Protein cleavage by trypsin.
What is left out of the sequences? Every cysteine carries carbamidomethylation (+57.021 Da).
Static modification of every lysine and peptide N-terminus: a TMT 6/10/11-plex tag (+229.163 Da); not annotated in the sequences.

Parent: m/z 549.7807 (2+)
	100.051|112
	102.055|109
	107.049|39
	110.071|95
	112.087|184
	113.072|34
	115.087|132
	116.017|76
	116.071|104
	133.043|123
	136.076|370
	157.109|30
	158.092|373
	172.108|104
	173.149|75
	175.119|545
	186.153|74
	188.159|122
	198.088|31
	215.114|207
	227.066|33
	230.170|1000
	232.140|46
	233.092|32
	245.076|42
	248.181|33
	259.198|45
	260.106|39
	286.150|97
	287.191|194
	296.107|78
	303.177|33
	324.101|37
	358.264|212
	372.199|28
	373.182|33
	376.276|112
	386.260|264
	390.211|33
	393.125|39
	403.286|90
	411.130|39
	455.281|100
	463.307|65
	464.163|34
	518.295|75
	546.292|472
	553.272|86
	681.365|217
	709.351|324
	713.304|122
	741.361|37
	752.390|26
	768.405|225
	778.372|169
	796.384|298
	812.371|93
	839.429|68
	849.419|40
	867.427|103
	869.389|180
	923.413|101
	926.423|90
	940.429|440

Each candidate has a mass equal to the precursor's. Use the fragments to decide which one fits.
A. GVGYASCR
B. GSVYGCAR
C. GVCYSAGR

C
Tally of matched b and y ions: 5 for A, 3 for B and 13 for C.

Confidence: high, 99%
Interpreted peaks: 175.119 = y1, 232.140 = y2, 303.177 = y3, 390.211 = y4, 553.272 = y5, 713.304 = y6, 812.371 = y7, 287.191 = b1, 386.260 = b2, 546.292 = b3, 709.351 = b4, 796.384 = b5, 867.427 = b6, 157.109 = y1-H2O, 158.092 = y1-NH3, 215.114 = y2-NH3, 286.150 = y3-NH3, 372.199 = y4-H2O, 373.182 = y4-NH3, 778.372 = b5-H2O, 849.419 = b6-H2O, 259.198 = a1, 358.264 = a2, 518.295 = a3, 839.429 = a6, 260.106 = int VC, 296.107 = int CY-CO, 324.101 = int CY, 393.125 = int CYS-H2O, 411.130 = int CYS, 112.087 = imm(R-NH3), 133.043 = imm(C(cam)), 136.076 = imm(Y), 230.170 = whole tag